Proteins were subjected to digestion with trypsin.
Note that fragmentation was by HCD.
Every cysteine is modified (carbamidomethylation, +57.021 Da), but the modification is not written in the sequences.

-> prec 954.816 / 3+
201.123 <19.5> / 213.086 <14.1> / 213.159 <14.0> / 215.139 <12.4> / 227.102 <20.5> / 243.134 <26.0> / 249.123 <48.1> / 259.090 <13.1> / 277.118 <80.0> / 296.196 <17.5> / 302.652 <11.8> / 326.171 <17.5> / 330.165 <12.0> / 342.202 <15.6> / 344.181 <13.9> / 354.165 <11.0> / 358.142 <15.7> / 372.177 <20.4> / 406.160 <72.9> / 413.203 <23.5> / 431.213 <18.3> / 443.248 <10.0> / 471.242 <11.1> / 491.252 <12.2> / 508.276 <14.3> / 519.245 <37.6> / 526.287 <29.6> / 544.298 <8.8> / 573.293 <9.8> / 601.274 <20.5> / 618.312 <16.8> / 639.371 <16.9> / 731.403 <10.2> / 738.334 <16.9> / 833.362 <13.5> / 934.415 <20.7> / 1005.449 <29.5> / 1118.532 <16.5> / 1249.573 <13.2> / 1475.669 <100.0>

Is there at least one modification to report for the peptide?
No, none to report.

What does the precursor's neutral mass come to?
2861.426 Da. Working: subtract the proton mass 1.00728 from the m/z, then multiply by 3.

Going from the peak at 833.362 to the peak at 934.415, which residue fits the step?
The two peaks differ by 101.053; this matches threonine (T), residue mass 101.048.

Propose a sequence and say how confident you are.
- FEELVLLSLETLPEMLATTMHDAMK - 99%

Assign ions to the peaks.
1475.669 → y13
277.118 → b2
406.160 → b3
249.123 → a2
519.245 → b4
1005.449 → y9
243.134 → internal EL
934.415 → y8
227.102 → internal PE
601.274 → y5
372.177 → internal EEL
201.123 → internal LS
431.213 → internal SLET
326.171 → internal LET-H2O
738.334 → y13^2
618.312 → b5
1118.532 → y10
358.142 → internal PEM
342.202 → internal ELV
213.159 → internal LV
344.181 → internal LET
833.362 → y7
1249.573 → y11
259.090 → internal EE
215.139 → internal TL
491.252 → a4
330.165 → internal SLE
471.242 → internal EELV
354.165 → internal EEL-H2O
731.403 → b6
443.248 → internal LSLE

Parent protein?
Annexin (EmuJ_000330300, A0A068XXM5), residues 234 to 258.